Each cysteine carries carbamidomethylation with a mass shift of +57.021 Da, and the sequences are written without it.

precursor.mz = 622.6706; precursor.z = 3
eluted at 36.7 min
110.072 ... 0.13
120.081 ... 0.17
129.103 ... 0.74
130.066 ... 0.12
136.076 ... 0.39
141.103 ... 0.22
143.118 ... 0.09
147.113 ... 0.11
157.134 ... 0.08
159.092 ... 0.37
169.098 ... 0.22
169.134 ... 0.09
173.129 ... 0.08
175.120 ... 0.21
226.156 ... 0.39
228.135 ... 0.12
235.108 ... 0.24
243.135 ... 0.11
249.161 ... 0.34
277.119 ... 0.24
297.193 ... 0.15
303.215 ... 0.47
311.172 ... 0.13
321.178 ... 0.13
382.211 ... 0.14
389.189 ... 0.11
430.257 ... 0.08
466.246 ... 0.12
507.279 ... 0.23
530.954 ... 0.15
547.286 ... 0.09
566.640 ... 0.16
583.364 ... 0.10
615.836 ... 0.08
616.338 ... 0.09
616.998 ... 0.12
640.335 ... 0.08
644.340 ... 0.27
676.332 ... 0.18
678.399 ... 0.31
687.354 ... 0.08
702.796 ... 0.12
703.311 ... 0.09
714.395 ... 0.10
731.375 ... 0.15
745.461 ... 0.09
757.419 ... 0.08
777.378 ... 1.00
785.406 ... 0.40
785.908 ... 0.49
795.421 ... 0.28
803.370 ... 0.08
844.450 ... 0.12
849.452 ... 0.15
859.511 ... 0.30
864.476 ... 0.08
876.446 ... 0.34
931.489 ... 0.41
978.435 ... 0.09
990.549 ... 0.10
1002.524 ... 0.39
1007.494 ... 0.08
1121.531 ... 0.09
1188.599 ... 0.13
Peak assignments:
147.113: y1+ +K
321.178: y3+ +SS
507.279: y5+ +SV
644.340: y6+ +H
757.419: y7+ +L
844.450: y8+ +S
931.489: y9+ +S
466.246: y9++
1002.524: y10+ +A
1188.599: y11+ +W
687.354: y13++ +NA
785.406: y15++ +PV
849.452: y16++ +K
566.640: y16+++
169.098: b2+ +AP
297.193: b3+ +K
678.399: b7+
864.476: b8+ +W
129.103: y1-H2O+
141.103: a2+
616.998: prec-NH3+++
311.172: internal PVN
382.211: internal PVNA
110.072: immonium H
159.092: immonium W
785.908: y15++ isotope
Candidates, best first: {"APKPVNAWASSLHSVSSK": "99%"}
Molecular formula: C83H132N24O25 | Backbone bonds with an ion: 12 of 17 | Protein: Inhibitor of Bruton tyrosine kinase (IBTK, Q9P2D0) | Organism: Homo sapiens | Residues whose order the peaks leave open: A1-P2, P4-V5, N6-A7, S14-V15

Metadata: Organism(s): Homo sapiens. Protease used: trypsin. Tandem mass spectra were obtained by HCD.